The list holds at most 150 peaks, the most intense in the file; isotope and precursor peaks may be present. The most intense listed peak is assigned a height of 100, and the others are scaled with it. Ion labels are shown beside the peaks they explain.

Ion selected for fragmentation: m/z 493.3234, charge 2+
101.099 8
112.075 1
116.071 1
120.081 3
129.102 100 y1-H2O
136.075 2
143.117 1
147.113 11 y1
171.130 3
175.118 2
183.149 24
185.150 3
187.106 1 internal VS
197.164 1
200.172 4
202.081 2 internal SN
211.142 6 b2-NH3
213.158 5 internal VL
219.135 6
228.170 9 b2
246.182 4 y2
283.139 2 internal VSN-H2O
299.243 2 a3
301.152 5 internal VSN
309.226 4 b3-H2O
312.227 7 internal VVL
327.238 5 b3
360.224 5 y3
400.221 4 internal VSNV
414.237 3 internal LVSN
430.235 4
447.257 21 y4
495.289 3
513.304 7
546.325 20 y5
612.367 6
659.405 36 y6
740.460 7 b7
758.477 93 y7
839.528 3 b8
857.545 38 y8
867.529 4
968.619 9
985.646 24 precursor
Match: KVVLVSNVK [secure, 99%]
Elemental formula: C45H84N12O12; Calculated mass: 984.6332 Da; Matched intensity: 82%; Neutral mass: 984.632 Da; Order not fixed by the main ion series: none

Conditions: Proteins were cut into peptides with trypsin.